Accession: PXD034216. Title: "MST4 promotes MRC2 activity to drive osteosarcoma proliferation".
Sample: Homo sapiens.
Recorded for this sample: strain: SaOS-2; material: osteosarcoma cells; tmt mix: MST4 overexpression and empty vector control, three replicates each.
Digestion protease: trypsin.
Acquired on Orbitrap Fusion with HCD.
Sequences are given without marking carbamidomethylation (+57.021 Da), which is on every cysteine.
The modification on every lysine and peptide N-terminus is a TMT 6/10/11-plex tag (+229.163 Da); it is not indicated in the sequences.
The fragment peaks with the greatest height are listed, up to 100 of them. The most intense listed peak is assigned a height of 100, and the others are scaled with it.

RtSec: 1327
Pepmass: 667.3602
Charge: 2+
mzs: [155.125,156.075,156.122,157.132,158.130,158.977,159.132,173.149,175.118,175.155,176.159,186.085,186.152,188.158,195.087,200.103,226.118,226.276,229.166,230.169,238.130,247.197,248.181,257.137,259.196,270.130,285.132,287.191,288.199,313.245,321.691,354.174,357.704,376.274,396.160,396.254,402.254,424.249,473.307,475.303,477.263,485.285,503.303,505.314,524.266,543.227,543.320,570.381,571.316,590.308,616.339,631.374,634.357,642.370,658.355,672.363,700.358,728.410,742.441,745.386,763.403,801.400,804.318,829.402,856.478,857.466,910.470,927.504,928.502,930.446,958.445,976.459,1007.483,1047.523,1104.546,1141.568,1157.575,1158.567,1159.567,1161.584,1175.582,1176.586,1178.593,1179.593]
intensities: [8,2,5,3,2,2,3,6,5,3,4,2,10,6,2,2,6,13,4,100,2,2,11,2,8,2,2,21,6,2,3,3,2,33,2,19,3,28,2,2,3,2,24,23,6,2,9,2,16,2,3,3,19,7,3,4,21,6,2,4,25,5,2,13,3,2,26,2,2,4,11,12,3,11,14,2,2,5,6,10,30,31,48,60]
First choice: GHFEEEK
Estimated confidence: 99%
Runners-up: none
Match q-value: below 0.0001
Source protein: Nuclear mitotic apparatus protein 1 (NUMA1, Q14980)
Protein positions: 455-461
Protein's organism: Homo sapiens
Neutral mass: 1332.706 Da
Residues whose order the peaks leave open: none
Peaks accounted for: {"cleaved tag": 230.169, "a(1)": 259.196, "b(1)": 287.191, "y(1)": 376.274, "a(2)": 396.254, "b(2)": 424.249, "y(2)": 505.314, "y(6)++": 524.266, "a(3)": 543.320, "b(3)": 571.316, "y(3)-H2O": 616.339, "y(3)": 634.357, "precursor-H2O++": 658.355, "a(4)": 672.363, "b(4)": 700.358, "y(4)-H2O": 745.386, "y(4)": 763.403, "a(5)": 801.400, "b(5)": 829.402, "y(5)": 910.470, "a(6)": 930.446, "b(6)": 958.445, "y(6)": 1047.523}